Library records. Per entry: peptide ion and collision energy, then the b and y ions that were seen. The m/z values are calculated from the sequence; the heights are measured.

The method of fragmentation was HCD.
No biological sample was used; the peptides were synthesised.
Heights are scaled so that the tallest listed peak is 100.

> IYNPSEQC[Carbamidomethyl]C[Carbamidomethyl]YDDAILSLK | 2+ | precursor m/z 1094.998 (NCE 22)
147.113	2	y1
260.197	3	y2
277.155	7	b2
347.229	12	y3
391.198	12	b3
460.313	10	y4
488.250	1	b4
573.397	2	y5
575.282	2	b5
644.434	2	y6
704.325	6	b6
759.461	2	y7
832.384	7	b7
851.377	1	y14++
874.488	4	y8
899.903	100	y15++
956.924	51	y16++
992.414	3	b8
1037.551	3	y9
1038.456	3	y17++
1152.445	1	b9
1197.582	6	y10
1357.613	12	y11
1485.671	10	y12
1545.562	1	b12
1614.714	4	y13
1616.599	2	b13
1701.746	2	y14
1729.683	2	b14
1798.799	11	y15
1842.767	2	b15

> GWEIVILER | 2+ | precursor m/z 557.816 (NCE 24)
175.119	8	y1
244.108	100	b2
304.162	12	y2
373.151	61	b3
417.246	30	y3
436.266	2	y7++
486.235	24	b4
530.330	56	y4
585.303	17	b5
629.398	93	y5
698.387	9	b6
742.482	77	y6
871.525	91	y7

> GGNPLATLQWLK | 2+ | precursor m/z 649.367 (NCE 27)
115.050	4	b2
147.113	9	y1
229.093	16	b3
260.197	6	y2
326.146	9	b4
439.230	5	b5
446.276	11	y3
486.797	1	y8++
510.267	9	b6
535.324	100	y9++
574.335	12	y4
592.345	5	y10++
611.315	2	b7
687.419	13	y5
724.399	2	b8
788.466	39	y6
852.457	1	b9
859.504	58	y7
972.588	17	y8
1038.537	1	b10
1069.641	34	y9
1151.621	1	b11

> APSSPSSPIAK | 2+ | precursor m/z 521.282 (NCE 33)
147.113	29	y1
169.097	47	b2
218.150	17	y2
256.129	18	b3
343.161	11	b4
350.205	33	y7++
428.287	23	y4
485.764	100	y10++
602.351	13	y6
699.404	100	y7
786.436	52	y8
873.468	90	y9

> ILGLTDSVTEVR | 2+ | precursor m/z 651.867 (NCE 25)
175.119	9	y1
227.175	100	b2
274.187	16	y2
284.197	92	b3
397.281	19	b4
403.230	7	y3
453.730	5	y8++
498.329	6	b5
504.278	20	y4
538.783	5	y10++
595.325	19	y11++
603.346	8	y5
613.356	2	b6
690.378	14	y6
700.388	1	b7
799.456	1	b8
805.405	25	y7
900.504	1	b9
906.453	57	y8
1029.546	1	b10
1076.558	79	y10
1128.615	1	b11
1189.642	5	y11

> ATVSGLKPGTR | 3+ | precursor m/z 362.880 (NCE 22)
173.092	17	b2
175.119	2	y1
215.624	6	y4++
279.672	5	y5++
333.188	1	y3
336.214	1	y6++
359.193	1	b4
364.724	16	y7++
408.240	100	y8++
430.241	40	y4
457.775	96	y9++
508.298	35	y10++
558.336	7	y5
671.420	1	y6
728.441	4	y7
815.473	8	y8

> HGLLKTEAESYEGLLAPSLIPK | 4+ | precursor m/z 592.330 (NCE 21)
147.113	2	y1
195.088	1	b2
244.166	19	y2
308.172	2	b3
327.713	54	y6++
357.250	1	y3
363.231	16	y7++
419.773	5	y8++
421.256	5	b4
453.558	4	b12+++
470.334	1	y4
472.565	8	b13+++
490.264	2	b9++
510.260	9	b14+++
533.780	3	b10++
547.954	7	b15+++
557.366	4	y5
571.633	4	b16+++
615.312	8	b11++
654.419	97	y6
679.833	8	b12++
708.344	100	b13++
725.456	40	y7
764.886	85	b14++
779.441	1	b7
821.428	18	b15++
838.540	18	y8
850.478	1	b8
856.946	7	b16++
979.521	1	b9
1005.531	1	b19++

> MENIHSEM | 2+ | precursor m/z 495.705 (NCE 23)
150.058	55	y1
261.090	64	b2
279.101	3	y2
356.658	2	b6++
365.663	1	y6++
366.133	5	y3
375.133	10	b3
421.179	37	b7++
430.184	3	y7++
488.217	4	b4
503.192	23	y4
616.276	11	y5
625.276	11	b5
712.308	11	b6
730.319	100	y6
841.351	45	b7
859.361	73	y7

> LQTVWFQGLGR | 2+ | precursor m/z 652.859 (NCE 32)
175.119	3	y1
232.140	6	y2
242.150	40	b2
343.198	17	b3
345.224	2	y3
402.246	14	y4
432.230	2	y7++
442.266	1	b4
530.305	15	y5
628.345	1	b5
677.373	41	y6
775.414	1	b6
863.452	97	y7
962.521	35	y8
1063.568	100	y9
1191.627	2	y10

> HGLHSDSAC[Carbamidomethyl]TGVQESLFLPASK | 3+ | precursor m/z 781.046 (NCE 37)
147.113	14	y1
195.088	10	b2
234.145	29	y2
305.182	8	y3
308.172	9	b3
367.664	18	b7++
402.235	100	y4
403.183	21	b8++
445.231	11	b4
483.198	16	b9++
515.319	15	y5
562.233	20	b11++
611.767	11	b12++
805.359	26	b8
1222.527	11	b12

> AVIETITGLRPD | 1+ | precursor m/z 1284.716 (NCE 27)
387.199	15	y3
514.287	17	b5
557.304	16	y5
771.436	15	y7
872.484	92	y8
898.524	18	b9
1054.625	100	b10
1151.678	40	b11

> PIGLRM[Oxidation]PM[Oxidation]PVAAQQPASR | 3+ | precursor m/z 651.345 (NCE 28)
175.119	2	y1
211.144	27	b2
215.624	1	y4++
262.151	1	y2
268.166	10	b3
333.188	1	y3
342.697	4	b6++
343.683	1	y6++
381.250	3	b4
391.223	3	b7++
430.241	28	y4
464.741	55	b8++
512.780	17	y10++
513.267	14	b9++
537.351	2	b5
558.299	14	y5
562.801	25	b10++
598.320	12	b11++
633.839	6	b12++
634.824	3	y12++
684.386	6	b6
686.358	19	y6
697.868	4	b13++
757.395	35	y7
761.897	4	b14++
786.393	6	y14++
828.432	83	y8
842.935	5	y15++
871.445	100	y16++
927.501	6	y9
927.987	19	y17++
928.474	43	b8
1024.553	52	y10
1124.595	1	b10
1195.633	1	b11
1266.670	2	b12
1268.642	1	y12